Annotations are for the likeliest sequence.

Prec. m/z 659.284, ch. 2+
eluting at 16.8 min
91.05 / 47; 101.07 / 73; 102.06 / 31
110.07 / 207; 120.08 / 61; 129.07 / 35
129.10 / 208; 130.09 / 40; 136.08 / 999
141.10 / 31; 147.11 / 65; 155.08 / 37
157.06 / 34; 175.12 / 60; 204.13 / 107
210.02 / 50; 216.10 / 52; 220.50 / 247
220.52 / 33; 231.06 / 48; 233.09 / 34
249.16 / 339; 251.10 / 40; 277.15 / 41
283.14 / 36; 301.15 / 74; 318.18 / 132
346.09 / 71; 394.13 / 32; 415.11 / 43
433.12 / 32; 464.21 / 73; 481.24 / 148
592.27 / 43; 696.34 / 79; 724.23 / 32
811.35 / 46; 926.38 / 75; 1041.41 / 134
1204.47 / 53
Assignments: immonium Q 101.07 | y1-H2O 129.10 | y1-NH3 130.09 | immonium Y 136.08 | y1 147.11 | y2 204.13 | int. SQ 216.10 | int. DD 231.06 | a2 249.16 | b2 277.15 | y3-NH3 301.15 | y3 318.18 | int. DDD 346.09 | int. YDD 394.13 | int. DDDS 433.12 | y4-NH3 464.21 | y4 481.24 | y5-NH3 592.27 | y6 696.34 | y7 811.35 | y8 926.38 | y9 1041.41 | y10 1204.47
Match: IYDDDSQYNGK, confident, 99%
PTMs: none | Source protein: Mini-chromosome maintenance complex-binding protein, putative (PF3D7_1412100, Q8ILX3) | Location: 457-467 | Organism: Plasmodium falciparum

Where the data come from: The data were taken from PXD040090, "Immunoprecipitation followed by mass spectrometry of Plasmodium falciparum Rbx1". Taxonomy: Plasmodium falciparum 3D7. Conditions of this sample: genotype: episomal PfRbx1-myc expression; treatment: Myc-Trap immunoprecipitation; extract: anti-Myc immunoprecipitate eluate. The peptides come from proteins digested with trypsin. Fragment spectra were generated by HCD and measured on Q Exactive HF.